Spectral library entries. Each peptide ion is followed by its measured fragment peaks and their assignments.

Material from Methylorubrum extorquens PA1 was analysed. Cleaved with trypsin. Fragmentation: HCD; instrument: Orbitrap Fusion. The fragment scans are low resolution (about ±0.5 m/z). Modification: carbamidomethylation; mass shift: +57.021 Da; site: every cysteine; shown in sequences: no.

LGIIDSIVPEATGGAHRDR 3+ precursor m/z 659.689
129.1 (8)
171.1 (14) <b2>
175.0 (18) <y1>
187.1 (13)
189.2 (8)
201.1 (9)
215.1 (15)
239.1 (7)
242.2 (7)
260.3 (8)
284.2 (45) <b3>
351.8 (12)
353.2 (7)
366.3 (8)
373.0 (7)
381.2 (7)
399.2 (7)
445.5 (10)
446.4 (12)
448.0 (7)
450.2 (10)
470.9 (12) <y9^2>
488.4 (10)
513.2 (17)
552.5 (55)
553.7 (20)
569.4 (12)
575.4 (10)
577.6 (7)
584.0 (82) <y11^2>
593.4 (17)
616.8 (10)
617.8 (20)
633.3 (53) <y12^2>
634.6 (14)
638.6 (16)
650.9 (16)
655.0 (11)
689.9 (29) <y13^2>
700.0 (7)
731.7 (10)
733.4 (79) <y14^2>
734.5 (21)
744.0 (7)
769.1 (15)
769.7 (7)
782.3 (31)
788.7 (7)
790.8 (70) <y15^2>
791.6 (88)
833.9 (8)
834.6 (7)
839.1 (10)
843.4 (7)
847.6 (100) <y16^2>
872.5 (9)
904.5 (11)
923.5 (29) <y9-NH3 or y18-H2O^2>
932.8 (24) <y18^2>
1006.4 (12)
1103.8 (7)
1106.6 (9)
1166.6 (8) <y11>
1519.9 (12)
Estimated confidence: 0.99

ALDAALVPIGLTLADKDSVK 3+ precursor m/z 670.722
136.1 (8)
147.2 (4) <y1>
157.1 (48) <a2>
158.2 (5)
159.2 (4)
183.2 (8)
185.1 (32) <b2>
186.2 (3)
187.1 (7)
211.2 (6)
213.1 (6)
229.1 (6)
235.0 (6)
256.1 (9)
257.4 (3)
258.2 (16)
263.1 (5)
284.1 (4)
300.2 (19) <b3>
301.0 (6)
326.1 (4)
327.4 (4)
328.2 (4)
329.2 (5)
343.1 (4)
353.1 (8)
355.2 (7)
357.3 (3)
371.2 (25) <b4>
372.2 (4) <b4 iso1>
381.2 (4)
383.1 (3)
393.3 (3)
425.3 (4)
439.3 (3)
442.3 (9) <b5>
443.2 (3) <b5 iso1>
470.2 (4)
555.3 (5) <b6>
573.9 (8) <y11^2>
673.1 (3)
679.2 (100) <y13^2>
680.4 (5)
728.7 (29) <y14^2>
729.4 (4)
754.0 (11)
754.9 (4)
763.4 (3)
785.5 (10)
786.3 (4)
821.1 (8)
824.8 (4)
856.6 (3)
875.6 (6) <y8>
876.7 (5)
914.1 (8)
950.4 (4)
951.5 (3)
976.6 (7) <y9>
977.7 (5) <y9 iso1>
1146.7 (8) <y11>
1147.8 (13)
1356.8 (19) <y13>
1357.9 (15) <y13 iso1>
Estimated confidence: 0.99